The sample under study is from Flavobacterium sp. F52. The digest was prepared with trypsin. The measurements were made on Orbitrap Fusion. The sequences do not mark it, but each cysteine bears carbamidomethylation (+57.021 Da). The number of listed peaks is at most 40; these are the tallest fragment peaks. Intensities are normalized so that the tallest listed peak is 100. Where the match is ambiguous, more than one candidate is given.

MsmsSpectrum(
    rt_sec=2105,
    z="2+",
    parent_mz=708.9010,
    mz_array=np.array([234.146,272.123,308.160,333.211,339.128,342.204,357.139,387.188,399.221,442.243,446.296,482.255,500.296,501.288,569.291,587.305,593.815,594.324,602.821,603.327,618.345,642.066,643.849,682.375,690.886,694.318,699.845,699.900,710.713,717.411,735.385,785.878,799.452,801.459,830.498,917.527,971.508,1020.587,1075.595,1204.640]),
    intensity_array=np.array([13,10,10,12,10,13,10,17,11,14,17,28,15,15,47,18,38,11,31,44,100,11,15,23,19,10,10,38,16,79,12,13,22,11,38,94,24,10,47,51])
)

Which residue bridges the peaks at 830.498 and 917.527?
The residue matching the gap of 87.029 is serine (S), residue mass 87.032.

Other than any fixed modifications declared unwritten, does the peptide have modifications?
No, none to report.

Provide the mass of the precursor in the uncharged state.
Result 1415.787 Da; calc: (m/z − 1.00728) × 2.

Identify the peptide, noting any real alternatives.
IVEGTSIVGDIVSK (prob. 99%)

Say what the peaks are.
ion	m/z
y(2)	234.146
internal VGD	272.123
y(3)	333.211
b(3)	342.204
internal VEGT	387.188
b(4)	399.221
y(4)	446.296
b(5)-H2O	482.255
y(10)-NH3 2+	501.288
b(6)-H2O	569.291
b(6)	587.305
y(12)-H2O 2+	593.815
y(12) 2+	602.821
y(12) 2+ iso1	603.327
y(6)	618.345
y(13)-NH3 2+	643.849
b(7)-H2O	682.375
parent-H2O 2+	699.900
y(7)	717.411
b(8)	799.452
y(8)	830.498
y(9)	917.527
b(10)	971.508
y(11)	1075.595
y(12)	1204.640

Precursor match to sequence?
Since the calculated m/z is 708.9009, the error works out to +0.2 ppm.

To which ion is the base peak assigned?
Identity of m/z 618.345: y(6) - the last 6 residues (GDIVSK), charge 1+.